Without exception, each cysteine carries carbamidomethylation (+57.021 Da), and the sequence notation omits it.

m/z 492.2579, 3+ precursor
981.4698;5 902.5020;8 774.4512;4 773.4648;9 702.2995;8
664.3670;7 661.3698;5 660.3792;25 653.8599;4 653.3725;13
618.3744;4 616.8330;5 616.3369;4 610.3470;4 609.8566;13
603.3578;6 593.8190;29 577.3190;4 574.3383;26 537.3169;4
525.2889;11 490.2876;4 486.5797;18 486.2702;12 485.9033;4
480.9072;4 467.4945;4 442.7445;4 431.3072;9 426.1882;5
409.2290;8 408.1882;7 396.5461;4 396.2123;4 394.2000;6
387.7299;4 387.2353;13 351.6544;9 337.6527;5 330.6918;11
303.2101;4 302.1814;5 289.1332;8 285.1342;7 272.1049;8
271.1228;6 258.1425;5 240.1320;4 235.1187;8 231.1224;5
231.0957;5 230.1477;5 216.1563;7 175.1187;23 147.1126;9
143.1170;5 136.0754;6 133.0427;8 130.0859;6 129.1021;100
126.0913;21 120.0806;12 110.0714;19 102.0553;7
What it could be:
  CKHFELGGDKKR [98%]
Modified residues: only the fixed ones; Molecular formula: C63H103N21O18S; Calculated mass: 1473.7511 Da; Explained intensity: 48%; Residues the ladder does not order: C1-K2, G8-D9
Peak assignments:
* 102.0553 = imm. E
* 110.0714 = imm. H
* 120.0806 = imm. F
* 133.0427 = a1
* 175.1187 = y1
* 216.1563 = y3++
* 271.1228 = b2-H2O
* 272.1049 = b2-NH3
* 285.1342 = int HF
* 289.1332 = b2
* 302.1814 = y5++
* 303.2101 = y2
* 330.6918 = y6++
* 351.6544 = b5++
* 387.2353 = y7++
* 387.7299 = y7++ isotope
* 396.2123 = y10+++
* 396.5461 = y10+++ isotope
* 408.1882 = b6++
* 426.1882 = b3
* 431.3072 = y3
* 442.7445 = y8-H2O++
* 486.5797 = precursor-NH3+++
* 525.2889 = y9++
* 593.8190 = y10++
* 603.3578 = y5
* 660.3792 = y6
* 702.2995 = b5
* 773.4648 = y7
* 902.5020 = y8

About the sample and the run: Source organism: Mus musculus. Sample conditions: strain: E14TG2a embryonic stem cells; material: nuclear extract; genotype: 3xHA-E2F6 expressing; treatment: anti-HA immunoprecipitation. The spectra were recorded on Q Exactive Plus.